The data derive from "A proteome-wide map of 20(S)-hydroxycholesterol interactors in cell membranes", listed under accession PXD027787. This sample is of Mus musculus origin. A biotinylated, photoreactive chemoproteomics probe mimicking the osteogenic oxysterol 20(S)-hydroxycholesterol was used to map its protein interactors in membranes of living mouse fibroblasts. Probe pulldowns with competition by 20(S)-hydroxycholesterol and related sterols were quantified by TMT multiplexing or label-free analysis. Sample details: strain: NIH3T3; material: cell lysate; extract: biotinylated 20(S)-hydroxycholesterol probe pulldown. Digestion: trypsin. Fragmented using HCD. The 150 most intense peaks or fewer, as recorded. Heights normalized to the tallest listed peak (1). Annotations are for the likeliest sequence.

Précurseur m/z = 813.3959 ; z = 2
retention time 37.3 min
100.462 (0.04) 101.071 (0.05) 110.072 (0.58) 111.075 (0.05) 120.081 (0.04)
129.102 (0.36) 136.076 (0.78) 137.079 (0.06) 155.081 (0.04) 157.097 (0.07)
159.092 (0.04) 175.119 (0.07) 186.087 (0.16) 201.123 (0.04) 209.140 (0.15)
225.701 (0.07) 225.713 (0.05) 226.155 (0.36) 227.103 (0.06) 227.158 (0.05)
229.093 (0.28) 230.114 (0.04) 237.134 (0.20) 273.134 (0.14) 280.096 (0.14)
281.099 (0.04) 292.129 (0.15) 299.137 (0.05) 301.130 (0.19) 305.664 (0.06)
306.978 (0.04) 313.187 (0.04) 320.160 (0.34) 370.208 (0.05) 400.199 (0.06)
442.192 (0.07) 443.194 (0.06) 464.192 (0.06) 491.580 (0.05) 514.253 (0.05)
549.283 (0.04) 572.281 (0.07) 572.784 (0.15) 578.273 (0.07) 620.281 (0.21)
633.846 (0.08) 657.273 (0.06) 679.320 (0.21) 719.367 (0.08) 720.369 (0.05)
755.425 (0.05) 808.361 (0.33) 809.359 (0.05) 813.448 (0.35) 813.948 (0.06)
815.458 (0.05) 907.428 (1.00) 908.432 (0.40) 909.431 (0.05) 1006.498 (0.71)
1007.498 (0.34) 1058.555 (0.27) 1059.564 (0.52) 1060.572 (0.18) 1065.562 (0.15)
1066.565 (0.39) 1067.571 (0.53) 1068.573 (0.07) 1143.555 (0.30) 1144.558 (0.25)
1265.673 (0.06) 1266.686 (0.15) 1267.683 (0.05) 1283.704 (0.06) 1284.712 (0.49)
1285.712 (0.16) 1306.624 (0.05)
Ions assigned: 175.119 y1 +R, 578.273 y6, 679.320 y7 +T, 808.361 y8 +E, 907.428 y9 +V, 1006.498 y10 +V, 1143.555 y11 +H, 572.281 y11^2, 1306.624 y12 +Y, 157.097 b1 +[+43.0058]-I, 320.160 b2 +Y, 620.281 b4 +YH, 129.102 a1, 209.140 int(HV-CO), 237.134 int(HV), 273.134 int(YH-CO), 301.130 int(YH), 400.199 int(YHV), 464.192 int(YYH), 110.072 Imm-H, 136.076 Imm-Y, 111.075 Imm-H M+1, 137.079 Imm-Y M+1, 809.359 y8 M+1, 908.432 y9 M+1, 909.431 y9 M+2, 1007.498 y10 M+1, 1144.558 y11 M+1
Peptide call: [+43.0058]-IYYHVVETGSMGAR
Match probability: 0.80
Alternative assignments: none of these (prob. 0.20)
Measured neutral mass: 1624.777 Da